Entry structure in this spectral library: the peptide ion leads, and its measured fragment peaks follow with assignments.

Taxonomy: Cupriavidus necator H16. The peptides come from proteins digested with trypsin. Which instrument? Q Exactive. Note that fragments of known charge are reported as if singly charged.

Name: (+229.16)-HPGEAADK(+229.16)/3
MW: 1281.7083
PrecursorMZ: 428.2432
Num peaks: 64
102.056 13 imm E
110.072 36 imm H
113.072 2
115.087 5 internal-AA-CO
120.082 9
141.067 3
143.082 3 internal-AA
143.119 2
155.082 22 internal-PG
159.077 3 internal-GE-CO
167.093 3
170.122 5
173.093 3 internal-EA-CO
173.150 21
175.120 7
181.109 2
183.114 2
184.119 6 b1^2
186.154 4
187.072 4 internal-GE
193.098 2
201.088 3 internal-EA
201.124 21
209.104 10
218.648 2
229.120 6
230.171 74 intact tag
232.645 6 b2^2
242.148 3
247.159 8
251.152 5
256.131 7
258.110 5 internal-GEA
284.125 22 internal-PGE
310.152 4
316.115 2
322.189 4
328.163 13
339.236 26 a1
355.163 12 internal-PGEA
367.231 100 b1
376.277 51 y1
409.222 4
437.216 8
491.304 40 y2
508.253 4
521.306 41 b3
538.263 3
548.247 2
562.341 32 y3
566.258 4
622.353 23 a4
627.311 4
633.379 15 y4
637.294 3
650.349 49 b4
710.426 2
721.386 14 b5
744.412 2 y5-H2O
756.352 2
762.422 4 y5
795.392 6
819.442 9 y6
1282.793 4
Conf.: very high